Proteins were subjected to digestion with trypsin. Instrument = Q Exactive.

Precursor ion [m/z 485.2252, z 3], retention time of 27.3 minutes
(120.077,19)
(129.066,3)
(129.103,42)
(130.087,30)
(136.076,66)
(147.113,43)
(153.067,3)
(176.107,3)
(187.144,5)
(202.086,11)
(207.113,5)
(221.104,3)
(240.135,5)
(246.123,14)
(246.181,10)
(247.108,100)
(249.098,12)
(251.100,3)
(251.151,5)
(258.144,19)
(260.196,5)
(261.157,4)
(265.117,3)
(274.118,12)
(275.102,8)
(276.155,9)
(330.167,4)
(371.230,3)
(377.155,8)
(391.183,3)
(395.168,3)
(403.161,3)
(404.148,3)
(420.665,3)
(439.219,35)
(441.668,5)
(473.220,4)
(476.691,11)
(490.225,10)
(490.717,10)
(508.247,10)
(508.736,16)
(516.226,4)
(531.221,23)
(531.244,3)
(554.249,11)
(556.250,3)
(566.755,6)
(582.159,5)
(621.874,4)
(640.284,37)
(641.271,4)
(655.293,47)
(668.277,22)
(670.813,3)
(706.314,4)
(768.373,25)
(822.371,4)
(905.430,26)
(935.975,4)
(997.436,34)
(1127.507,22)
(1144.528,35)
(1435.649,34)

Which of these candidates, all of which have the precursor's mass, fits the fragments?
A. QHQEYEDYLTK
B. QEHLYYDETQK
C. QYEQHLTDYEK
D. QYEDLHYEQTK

C, namely QYEQHLTDYEK. Matched b and y ions stand at 2 for A, 3 for B, 7 for C and 1 for D.

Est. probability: 0.99
What each peak is:
129.10: y1-H2O
130.09: y1-NH3
136.08: imm Y
147.11: y1
251.15: int. HL
258.14: y2-H2O
274.12: b2-H2O
275.10: b2-NH3
276.16: y2
330.17: int. LTD
377.16: int. EQH-H2O
391.18: b6-H2O++
395.17: int. EQH
403.16: b3-H2O
404.15: b3-NH3
439.22: y3
508.25: y8-H2O++
508.74: y8-NH3++
531.22: b4-H2O
554.25: y4
655.29: y5
668.28: b5-H2O
768.37: y6
905.43: y7
997.44: b8-H2O
1144.53: y9-H2O